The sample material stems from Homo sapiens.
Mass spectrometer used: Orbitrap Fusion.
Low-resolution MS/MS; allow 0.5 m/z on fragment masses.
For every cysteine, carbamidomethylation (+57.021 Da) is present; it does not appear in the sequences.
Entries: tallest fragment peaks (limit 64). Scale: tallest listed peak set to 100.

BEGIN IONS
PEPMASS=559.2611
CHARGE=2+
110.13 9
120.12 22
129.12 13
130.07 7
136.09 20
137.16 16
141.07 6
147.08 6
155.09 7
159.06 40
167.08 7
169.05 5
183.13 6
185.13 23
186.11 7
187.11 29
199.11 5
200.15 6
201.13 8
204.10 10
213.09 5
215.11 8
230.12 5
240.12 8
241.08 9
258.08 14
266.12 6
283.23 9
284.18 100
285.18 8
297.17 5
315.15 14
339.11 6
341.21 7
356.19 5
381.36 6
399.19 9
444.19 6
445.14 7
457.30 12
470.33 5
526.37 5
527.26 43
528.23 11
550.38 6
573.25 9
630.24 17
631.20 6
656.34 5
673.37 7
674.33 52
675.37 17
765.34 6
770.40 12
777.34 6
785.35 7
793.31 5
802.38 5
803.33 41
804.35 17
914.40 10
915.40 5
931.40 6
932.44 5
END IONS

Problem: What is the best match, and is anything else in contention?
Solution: DAQEFGADVR[Label:13C(6)15N(4)] (99%)

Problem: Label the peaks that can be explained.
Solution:
185.13  y_1+
284.18  y_2+
399.19  y_3+
470.33  y_4+
527.26  y_5+
674.33  y_6+
803.33  y_7+
931.40  y_8+
187.11  b_2+
315.15  b_3+
444.19  b_4+
167.08  y_1-H2O+
266.12  y_2-H2O+
656.34  y_6-H2O+
785.35  y_7-H2O+
914.40  y_8-NH3+
457.30  y_8-H2O++
169.05  b_2-H2O+
297.17  b_3-H2O+
573.25  b_5-H2O+
630.24  b_6-H2O+
159.06  a_2+
550.38  precursor-H2O++
120.12  Imm-F
528.23  y_5+ 13C
675.37  y_6+ 13C
804.35  y_7+ 13C